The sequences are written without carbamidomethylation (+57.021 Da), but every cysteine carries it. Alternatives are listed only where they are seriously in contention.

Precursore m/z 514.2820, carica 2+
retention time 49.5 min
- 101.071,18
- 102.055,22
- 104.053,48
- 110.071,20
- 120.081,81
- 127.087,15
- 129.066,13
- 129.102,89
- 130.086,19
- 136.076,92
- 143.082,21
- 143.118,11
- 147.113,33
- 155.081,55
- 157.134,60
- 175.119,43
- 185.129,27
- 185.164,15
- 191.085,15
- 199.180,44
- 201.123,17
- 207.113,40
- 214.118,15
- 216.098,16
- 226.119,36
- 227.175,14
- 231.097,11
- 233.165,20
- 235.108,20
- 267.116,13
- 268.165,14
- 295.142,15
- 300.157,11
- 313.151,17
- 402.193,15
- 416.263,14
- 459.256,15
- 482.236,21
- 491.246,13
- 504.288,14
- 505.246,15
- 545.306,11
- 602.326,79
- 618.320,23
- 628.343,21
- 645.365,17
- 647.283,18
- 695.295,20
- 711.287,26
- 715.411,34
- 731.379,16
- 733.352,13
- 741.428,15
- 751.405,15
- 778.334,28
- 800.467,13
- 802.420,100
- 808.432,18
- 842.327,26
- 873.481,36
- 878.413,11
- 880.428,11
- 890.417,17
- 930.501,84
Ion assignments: {"175.12": "y1 +R", "416.26": "y4 +AIG", "545.31": "y5 +E", "602.33": "y6 +G", "715.41": "y7 +L", "873.48": "y9 +AS", "930.50": "y10 +G", "155.08": "b2 +PG", "226.12": "b3 +A", "313.15": "b4 +S", "295.14": "b4-H2O", "127.09": "a2", "216.10": "int. GAS", "300.16": "int. LGE", "102.06": "immonium E"}
Possible peptides:
- PGASLGEAIGR (firm)
Mods: none | Molecular formula: C43H74N14O15 | Error: +3.5 ppm | Observed mass: 1026.549 Da

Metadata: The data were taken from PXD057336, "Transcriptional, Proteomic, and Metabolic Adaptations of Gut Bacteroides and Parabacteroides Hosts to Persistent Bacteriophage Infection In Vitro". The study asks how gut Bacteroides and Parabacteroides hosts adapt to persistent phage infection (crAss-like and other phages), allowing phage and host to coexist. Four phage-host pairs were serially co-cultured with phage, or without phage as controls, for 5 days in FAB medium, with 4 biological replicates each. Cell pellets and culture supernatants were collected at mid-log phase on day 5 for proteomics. The protein sample was treated with trypsin for digestion. Run on Orbitrap Exploris 480, fragmented with HCD.